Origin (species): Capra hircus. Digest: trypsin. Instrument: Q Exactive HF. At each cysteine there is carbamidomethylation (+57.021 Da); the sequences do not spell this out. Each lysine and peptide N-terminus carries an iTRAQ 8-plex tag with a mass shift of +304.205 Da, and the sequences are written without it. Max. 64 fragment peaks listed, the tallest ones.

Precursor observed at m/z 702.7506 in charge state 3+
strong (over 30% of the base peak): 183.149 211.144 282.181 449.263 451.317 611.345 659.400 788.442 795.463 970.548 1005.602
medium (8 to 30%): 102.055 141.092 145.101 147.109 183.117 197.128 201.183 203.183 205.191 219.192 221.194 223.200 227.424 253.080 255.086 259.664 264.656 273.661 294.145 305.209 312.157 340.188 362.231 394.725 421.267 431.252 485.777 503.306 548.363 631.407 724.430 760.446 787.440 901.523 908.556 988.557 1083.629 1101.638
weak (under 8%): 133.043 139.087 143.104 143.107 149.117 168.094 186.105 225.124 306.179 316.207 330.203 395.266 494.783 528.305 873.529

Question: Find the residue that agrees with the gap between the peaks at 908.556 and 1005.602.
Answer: gap=97.046; residue=proline (P); residue mass=97.053

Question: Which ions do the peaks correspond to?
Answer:
b5: 788.442
b4: 659.400
internal-PI-CO: 183.149
b7-H2O: 970.548
b2: 449.263
y2: 611.345
internal-PIA: 282.181
y1: 451.317
y6: 1005.602
internal-PI: 211.144
y4: 795.463
y3: 724.430
b2-H2O: 431.252
b7: 988.557
immonium E: 102.055
b6: 901.523
a4: 631.407
b1: 362.231
a5: 760.446
b8: 1101.638
cleaved tag: 305.209
y5: 908.556
b8-H2O: 1083.629
y6++: 503.306
a2: 421.267
a6: 873.529
internal-LPIA: 395.266
b3-H2O: 528.305
y2++: 306.179
immonium C(cam): 133.043

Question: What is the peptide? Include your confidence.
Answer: GSPIEISLPIALCK (99%)

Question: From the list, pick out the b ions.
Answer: b1, b2, b4, b5, b6, b7 and b8.

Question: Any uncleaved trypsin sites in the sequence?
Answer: There are none.